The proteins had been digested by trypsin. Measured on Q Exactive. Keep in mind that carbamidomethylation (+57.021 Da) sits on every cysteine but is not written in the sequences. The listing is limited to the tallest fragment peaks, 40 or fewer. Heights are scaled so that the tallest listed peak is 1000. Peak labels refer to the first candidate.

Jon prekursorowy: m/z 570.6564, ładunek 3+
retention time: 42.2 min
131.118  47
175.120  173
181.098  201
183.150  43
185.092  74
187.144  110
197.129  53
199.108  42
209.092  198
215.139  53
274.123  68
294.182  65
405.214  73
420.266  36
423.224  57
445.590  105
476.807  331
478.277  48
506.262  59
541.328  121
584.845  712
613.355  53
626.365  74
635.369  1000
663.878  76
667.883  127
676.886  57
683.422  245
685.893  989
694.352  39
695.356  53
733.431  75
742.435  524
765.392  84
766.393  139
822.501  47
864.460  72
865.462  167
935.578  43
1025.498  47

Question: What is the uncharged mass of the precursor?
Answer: M = (m/z − 1.00728) × 3 = 1708.947 Da.

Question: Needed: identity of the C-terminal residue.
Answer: It is arginine (R).

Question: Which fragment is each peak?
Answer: 175.120 y(1); 683.422 y(6); 420.266 y(7)++; 476.807 y(8)++; 541.328 y(9)++; 584.845 y(10)++; 635.369 y(11)++; 685.893 y(12)++; 742.435 y(13)++; 822.501 y(7)-NH3; 935.578 y(8)-NH3; 626.365 y(11)-H2O++; 676.886 y(12)-H2O++; 733.431 y(13)-H2O++; 209.092 b(2)-H2O; 423.224 b(4)-H2O; 199.108 a(2); 187.144 int(LT-CO); 197.129 int(LT-H2O); 215.139 int(LT)

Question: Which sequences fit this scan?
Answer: EPLTTSELRPNLALR
Probability correct: 99%
Not ruled out: n/a